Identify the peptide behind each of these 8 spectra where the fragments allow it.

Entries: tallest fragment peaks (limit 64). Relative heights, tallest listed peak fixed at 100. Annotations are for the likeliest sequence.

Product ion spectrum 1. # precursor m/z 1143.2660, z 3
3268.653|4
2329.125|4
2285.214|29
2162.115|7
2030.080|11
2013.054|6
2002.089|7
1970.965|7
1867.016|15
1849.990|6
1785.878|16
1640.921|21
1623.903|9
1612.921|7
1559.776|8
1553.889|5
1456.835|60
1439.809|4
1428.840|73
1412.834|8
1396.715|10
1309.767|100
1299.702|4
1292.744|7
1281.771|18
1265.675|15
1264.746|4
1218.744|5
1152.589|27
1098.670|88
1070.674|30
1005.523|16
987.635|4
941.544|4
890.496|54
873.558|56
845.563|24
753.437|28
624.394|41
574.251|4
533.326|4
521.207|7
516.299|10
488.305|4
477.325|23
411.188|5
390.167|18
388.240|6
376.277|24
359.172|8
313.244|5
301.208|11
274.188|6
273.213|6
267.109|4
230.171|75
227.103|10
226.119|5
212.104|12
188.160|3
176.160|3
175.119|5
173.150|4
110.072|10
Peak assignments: {"imm(H)": 110.07, "internal-PN": 212.10, "internal-PQ": 226.12, "internal-PE": 227.10, "tag ion": 230.17, "internal-HE": 267.11, "a1": 273.21, "b1": 301.21, "internal-PNF": 359.17, "y1": 376.28, "b2": 388.24, "internal-PEY": 390.17, "internal-PSPE": 411.19, "y2": 477.33, "a3": 488.31, "b3": 516.30, "internal-PEYM": 521.21, "internal-PSPEY": 574.25, "y3": 624.39, "y4": 753.44, "a4": 845.56, "b4": 873.56, "y5": 890.50, "y6": 1005.52, "a6": 1070.67, "b6": 1098.67, "y7": 1152.59, "y8": 1265.68, "a8": 1281.77, "b8-NH3": 1292.74, "b8": 1309.77, "y9": 1396.72, "a9": 1428.84, "b9-NH3": 1439.81, "b9": 1456.84, "b10": 1553.89, "y10": 1559.78, "a11": 1612.92, "b11-NH3": 1623.90, "b11": 1640.92, "y12": 1785.88, "b13-NH3": 1849.99, "b13": 1867.02, "a14": 2002.09, "b14-NH3": 2013.05, "b14": 2030.08}
Sequences that fit:
  [TMT6plex]-ASQK[TMT6plex]PQPNFPSPEYMIFDHEFTK[TMT6plex] via the M+2 peak: 99%
Intensity explained: 90%; Bond coverage: 19 of 22; Taxon: Homo sapiens; Neutral mass: 3426.776 Da (M+2 peak)

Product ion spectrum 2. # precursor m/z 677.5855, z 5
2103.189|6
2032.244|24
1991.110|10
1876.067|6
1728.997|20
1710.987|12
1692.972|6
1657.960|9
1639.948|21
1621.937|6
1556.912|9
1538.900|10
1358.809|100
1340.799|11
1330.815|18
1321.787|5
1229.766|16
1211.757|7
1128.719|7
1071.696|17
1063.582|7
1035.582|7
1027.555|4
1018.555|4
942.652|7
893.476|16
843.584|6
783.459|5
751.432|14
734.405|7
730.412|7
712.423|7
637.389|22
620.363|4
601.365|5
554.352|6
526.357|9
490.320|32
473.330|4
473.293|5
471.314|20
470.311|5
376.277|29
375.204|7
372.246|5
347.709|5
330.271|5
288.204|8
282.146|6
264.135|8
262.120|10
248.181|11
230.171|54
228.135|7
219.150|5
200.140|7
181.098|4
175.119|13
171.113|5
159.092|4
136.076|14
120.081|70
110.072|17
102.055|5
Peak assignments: {"imm(E)": 102.06, "imm(F)": 120.08, "internal-NL-CO": 200.14, "internal-NL": 228.14, "tag ion": 230.17, "internal-FN": 262.12, "a1": 330.27, "internal-FNL": 375.20, "y1": 376.28, "y2-NH3": 473.29, "y2": 490.32, "y3-NH3": 620.36, "y3": 637.39, "y4-NH3": 734.41, "y4": 751.43, "b3": 843.58, "b4": 942.65, "y7-NH3": 1018.56, "y7": 1035.58, "b5": 1071.70, "b6": 1128.72, "b7-H2O": 1211.76, "b7": 1229.77, "a8": 1330.82, "b8-H2O": 1340.80, "b8": 1358.81, "b10-H2O": 1538.90, "b10": 1556.91, "b11-H2O": 1639.95, "b11": 1657.96, "b12-H2O": 1710.99, "b12": 1729.00, "b13": 1876.07, "b15": 2103.19}
Sequences that fit:
  K[TMT6plex]QK[TMT6plex]VEGTEPTTAFNLFVGNLNFNK[TMT6plex]: 99%
Intensity explained: 69%; Bond coverage: 16 of 23; Taxon: Homo sapiens; Neutral mass: 3382.891 Da

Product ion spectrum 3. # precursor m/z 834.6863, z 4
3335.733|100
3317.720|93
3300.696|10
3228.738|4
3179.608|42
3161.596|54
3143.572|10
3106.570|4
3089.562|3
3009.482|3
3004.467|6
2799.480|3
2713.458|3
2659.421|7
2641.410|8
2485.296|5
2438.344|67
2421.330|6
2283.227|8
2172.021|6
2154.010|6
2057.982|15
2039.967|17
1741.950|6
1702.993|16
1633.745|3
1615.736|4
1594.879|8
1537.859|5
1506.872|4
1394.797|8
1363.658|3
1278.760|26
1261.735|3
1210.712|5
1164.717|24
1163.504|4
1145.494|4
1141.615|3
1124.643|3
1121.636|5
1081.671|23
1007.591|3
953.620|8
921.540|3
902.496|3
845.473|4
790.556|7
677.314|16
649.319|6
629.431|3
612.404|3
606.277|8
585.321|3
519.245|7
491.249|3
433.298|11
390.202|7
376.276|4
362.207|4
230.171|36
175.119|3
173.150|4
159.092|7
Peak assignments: {"imm(W)": 159.09, "tag ion": 230.17, "a1": 362.21, "y1": 376.28, "b1": 390.20, "y2": 433.30, "a2": 491.25, "b2": 519.25, "b3": 606.28, "a4": 649.32, "b4": 677.31, "y3": 790.56, "y12-NH3^2": 921.54, "y4": 953.62, "b9-H2O": 1145.49, "b9": 1163.50, "y6": 1164.72, "y7-NH3": 1261.74, "y7": 1278.76, "y9": 1506.87, "b12-H2O": 1615.74, "b12": 1633.75, "y11": 1702.99, "b16-H2O": 2039.97, "b16": 2057.98, "b17-H2O": 2154.01, "b17": 2172.02, "y19-H2O": 2641.41, "y19": 2659.42, "y20-NH3": 2713.46, "y21-H2O": 2799.48, "parent": 3335.73}
Sequences that fit:
  [TMT6plex]-C[Carbamidomethyl]ESAP[Oxidation]GC[Carbamidomethyl]GVWQRPVIDNPNYK[TMT6plex]GK[TMT6plex]: 70%
  something else: 30%
Neutral mass: 3334.716 Da

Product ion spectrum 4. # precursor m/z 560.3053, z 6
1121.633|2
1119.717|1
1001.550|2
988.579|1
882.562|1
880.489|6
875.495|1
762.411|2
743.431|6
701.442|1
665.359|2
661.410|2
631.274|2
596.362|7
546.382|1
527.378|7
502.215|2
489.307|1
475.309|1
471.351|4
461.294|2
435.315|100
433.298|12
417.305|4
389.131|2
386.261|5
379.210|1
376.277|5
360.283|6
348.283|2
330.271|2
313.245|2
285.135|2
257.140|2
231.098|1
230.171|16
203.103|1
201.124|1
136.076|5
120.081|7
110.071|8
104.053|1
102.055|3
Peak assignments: {"imm(E)": 102.06, "imm(M)": 104.05, "imm(H)": 110.07, "imm(F)": 120.08, "imm(Y)": 136.08, "tag ion": 230.17, "y1": 376.28, "internal-AAVH": 379.21, "y2": 433.30, "b2": 471.35, "y3": 596.36, "b4": 701.44, "y4": 743.43, "y5": 880.49, "b7": 1001.55, "y8": 1121.63}
Sequences that fit:
  LK[TMT6plex]TEGNEQMK[TMT6plex]VENFEAAVHFYGK[TMT6plex]: 90%
Intensity explained: 35%; Bond coverage: 9 of 22; Taxon: Homo sapiens; Neutral mass: 3355.788 Da

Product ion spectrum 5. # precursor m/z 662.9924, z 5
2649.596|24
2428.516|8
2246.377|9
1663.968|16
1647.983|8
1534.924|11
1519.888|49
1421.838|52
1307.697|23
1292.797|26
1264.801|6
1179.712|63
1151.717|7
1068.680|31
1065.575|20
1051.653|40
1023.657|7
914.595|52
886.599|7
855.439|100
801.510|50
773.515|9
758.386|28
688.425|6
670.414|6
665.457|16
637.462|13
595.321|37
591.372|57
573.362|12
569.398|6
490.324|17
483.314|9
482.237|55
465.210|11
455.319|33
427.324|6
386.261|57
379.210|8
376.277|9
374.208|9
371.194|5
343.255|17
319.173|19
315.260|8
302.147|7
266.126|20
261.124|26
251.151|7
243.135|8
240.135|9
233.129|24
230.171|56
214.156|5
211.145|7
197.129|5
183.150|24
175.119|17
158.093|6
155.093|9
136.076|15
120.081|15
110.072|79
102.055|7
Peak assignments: {"imm(E)": 102.06, "imm(H)": 110.07, "imm(F)": 120.08, "imm(Y)": 136.08, "y1-NH3": 158.09, "y1": 175.12, "tag ion": 230.17, "y3-NH3": 302.15, "y3": 319.17, "internal-QIE": 371.19, "internal-IPY": 374.21, "internal-LHQ": 379.21, "y4-NH3": 465.21, "y4": 482.24, "y5": 595.32, "internal-PK[TMT6plex]PI": 665.46, "y6": 758.39, "y7": 855.44, "y9": 1065.58, "y11": 1519.89, "b15": 2246.38}
Sequences that fit:
  IFTPLLHQIELEK[TMT6plex]PK[TMT6plex]PIPYIYGSR: 90%
Intensity explained: 40%; Bond coverage: 8 of 23; Taxon: Homo sapiens; Neutral mass: 3309.926 Da

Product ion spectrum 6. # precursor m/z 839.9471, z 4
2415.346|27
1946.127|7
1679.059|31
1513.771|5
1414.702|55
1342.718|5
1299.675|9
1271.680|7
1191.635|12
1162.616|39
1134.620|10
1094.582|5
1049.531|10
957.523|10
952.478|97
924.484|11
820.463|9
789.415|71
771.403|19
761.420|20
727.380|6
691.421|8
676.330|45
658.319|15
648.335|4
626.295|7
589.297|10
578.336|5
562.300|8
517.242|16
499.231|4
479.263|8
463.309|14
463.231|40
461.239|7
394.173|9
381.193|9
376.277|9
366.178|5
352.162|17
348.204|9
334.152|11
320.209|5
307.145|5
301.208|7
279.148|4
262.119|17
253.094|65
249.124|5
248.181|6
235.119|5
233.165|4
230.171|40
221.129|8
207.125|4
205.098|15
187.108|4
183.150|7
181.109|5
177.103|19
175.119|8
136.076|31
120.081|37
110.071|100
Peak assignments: {"imm(H)": 110.07, "imm(F)": 120.08, "a2": 177.10, "b2": 205.10, "tag ion": 230.17, "b3": 262.12, "y1": 376.28, "y2": 463.31, "y6^2": 479.26, "y3": 578.34, "y4": 691.42, "y5": 820.46, "y6": 957.52, "y7": 1094.58, "y8": 1191.64, "y13": 1946.13, "y18": 2415.35}
Sequences that fit:
  GFGFVTFADPASVDK[TMT6plex]VLGQPHHELDSK[TMT6plex]: 90%
Intensity explained: 30%; Bond coverage: 12 of 26; Taxon: Homo sapiens; Neutral mass: 3355.759 Da

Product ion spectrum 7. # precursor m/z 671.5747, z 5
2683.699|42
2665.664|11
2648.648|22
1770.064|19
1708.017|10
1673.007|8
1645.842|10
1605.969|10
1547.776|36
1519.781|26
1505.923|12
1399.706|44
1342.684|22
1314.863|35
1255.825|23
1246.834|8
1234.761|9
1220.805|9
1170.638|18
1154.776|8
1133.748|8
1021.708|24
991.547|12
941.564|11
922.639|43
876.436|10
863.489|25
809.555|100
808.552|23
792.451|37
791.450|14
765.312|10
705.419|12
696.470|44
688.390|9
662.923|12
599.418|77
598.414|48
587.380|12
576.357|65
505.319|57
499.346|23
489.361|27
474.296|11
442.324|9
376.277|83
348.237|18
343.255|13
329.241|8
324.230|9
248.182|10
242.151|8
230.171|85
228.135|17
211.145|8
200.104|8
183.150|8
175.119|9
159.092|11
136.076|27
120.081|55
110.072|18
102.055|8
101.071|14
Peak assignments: {"imm(E)": 102.06, "imm(F)": 120.08, "imm(W)": 159.09, "tag ion": 230.17, "b1": 343.26, "y1": 376.28, "b2": 442.32, "y2": 489.36, "b6": 941.56, "y5": 1133.75, "b8": 1170.64, "y6": 1246.83, "b10": 1342.68, "b11": 1399.71, "y9": 1605.97, "b13": 1645.84}
Sequences that fit:
  [TMT6plex]-IVDRIDNDGDGFVTTEELK[TMT6plex]TWIK[TMT6plex] via the M+2 peak: 99%
Intensity explained: 28%; Bond coverage: 12 of 22; Taxon: Homo sapiens; Neutral mass: 3352.837 Da (M+2 peak)

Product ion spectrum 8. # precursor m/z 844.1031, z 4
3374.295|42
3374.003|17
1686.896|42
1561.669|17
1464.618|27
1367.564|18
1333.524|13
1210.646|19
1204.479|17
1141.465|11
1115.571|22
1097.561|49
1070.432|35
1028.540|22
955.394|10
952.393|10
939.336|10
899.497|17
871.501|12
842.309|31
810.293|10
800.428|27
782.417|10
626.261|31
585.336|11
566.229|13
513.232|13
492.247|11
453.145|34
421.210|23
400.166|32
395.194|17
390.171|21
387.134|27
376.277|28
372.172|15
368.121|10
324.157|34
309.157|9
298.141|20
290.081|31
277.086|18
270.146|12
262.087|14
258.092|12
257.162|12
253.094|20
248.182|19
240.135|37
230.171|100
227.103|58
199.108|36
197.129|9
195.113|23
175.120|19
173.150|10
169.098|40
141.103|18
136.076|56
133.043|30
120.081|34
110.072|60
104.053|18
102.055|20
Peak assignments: {"imm(E)": 102.06, "imm(M)": 104.05, "imm(H)": 110.07, "a1": 133.04, "imm(Y)": 136.08, "internal-PAA": 240.14, "a2": 262.09, "internal-TPA": 270.15, "b2": 290.08, "internal-PEA": 298.14, "internal-PEP": 324.16, "internal-DDH": 368.12, "internal-C[Carbamidomethyl]PE": 387.13, "internal-LM[Oxidation]E": 390.17, "internal-PPEA": 395.19, "internal-PAAC[Carbamidomethyl]": 400.17, "internal-PEPP": 421.21, "b3": 453.15, "internal-PPPEA": 492.25, "y4": 513.23, "b4": 566.23, "internal-PAAC[Carbamidomethyl]PE": 626.26, "b6": 842.31, "b7": 955.39, "y9": 1070.43, "y10": 1141.47, "y12": 1367.56, "y13": 1464.62, "y14": 1561.67}
Sequences that fit:
  C[Carbamidomethyl]EYLM[Oxidation]ELMTPAAC[Carbamidomethyl]PEPPPEAPTEDDHDEL: 90%
Intensity explained: 46%; Bond coverage: 11 of 28; Taxon: Homo sapiens; Neutral mass: 3372.383 Da

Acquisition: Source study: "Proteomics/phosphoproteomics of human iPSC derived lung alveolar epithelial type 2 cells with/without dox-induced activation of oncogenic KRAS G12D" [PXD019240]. The sample derives from Homo sapiens. The enzyme used for digestion was trypsin. MS/MS acquired on Q Exactive HF-X. These are deconvoluted peaks, so an ion of higher charge, the precursor included, can appear at its 1+ m/z.